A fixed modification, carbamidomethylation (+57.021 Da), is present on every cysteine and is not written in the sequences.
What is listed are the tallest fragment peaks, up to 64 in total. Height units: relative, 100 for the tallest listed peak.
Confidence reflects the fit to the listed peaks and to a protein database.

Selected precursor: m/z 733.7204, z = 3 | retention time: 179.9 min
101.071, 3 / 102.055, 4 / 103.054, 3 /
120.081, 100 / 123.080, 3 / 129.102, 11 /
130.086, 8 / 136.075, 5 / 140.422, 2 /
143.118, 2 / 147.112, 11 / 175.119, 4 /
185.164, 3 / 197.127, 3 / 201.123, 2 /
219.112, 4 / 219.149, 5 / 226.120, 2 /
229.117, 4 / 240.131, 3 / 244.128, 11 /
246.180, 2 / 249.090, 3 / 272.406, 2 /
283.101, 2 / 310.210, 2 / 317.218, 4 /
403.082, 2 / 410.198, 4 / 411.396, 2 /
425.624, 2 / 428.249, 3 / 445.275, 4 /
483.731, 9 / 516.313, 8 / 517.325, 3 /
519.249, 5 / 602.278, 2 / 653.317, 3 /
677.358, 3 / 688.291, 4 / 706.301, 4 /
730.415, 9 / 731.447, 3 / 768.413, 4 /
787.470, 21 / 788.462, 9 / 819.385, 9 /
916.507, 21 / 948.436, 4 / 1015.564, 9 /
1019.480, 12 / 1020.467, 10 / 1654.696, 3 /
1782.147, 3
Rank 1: M[Oxidation]TENTLLFAFVEGTLAQAVK
P(correct): 0.99
Could also be: -
Elemental formula: C99H159N23O31S
Explained intensity: 69%
Bonds covered: 11 of 19
Species: Homo sapiens
Neutral mass: 2198.139 Da
Residues whose order the peaks leave open: M1-T2, E3-L6, F8-F10, G13-L15
Interpreted peaks: 147.112 y1 +K, 246.180 y2 +V, 317.218 y3 +A, 445.275 y4 +Q, 516.313 y5 +A, 787.470 y8 +GTL, 916.507 y9 +E, 1015.564 y10 +V, 249.090 b2 +M[Oxidation]T, 706.301 b6, 819.385 b7 +L, 129.102 y1-H2O, 130.086 y1-NH3, 428.249 y4-NH3, 688.291 b6-H2O, 948.436 b8-H2O, 1019.480 b9-H2O, 1020.467 b9-NH3, 201.123 int. VE-CO, 219.112 int. FA, 229.117 int. VE, 101.071 immonium Q, 102.055 immonium E, 120.081 immonium F

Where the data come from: Organism of origin: Homo sapiens. Experimental condition: strain: primary erythroid progenitor (CFU-E) cells; material: whole cell lysate; clinical group: healthy donor; treatment: unstimulated, growth factor deprived; method: label-free LC-MS/MS, Q Exactive. The sample was digested using trypsin. Fragmented by HCD.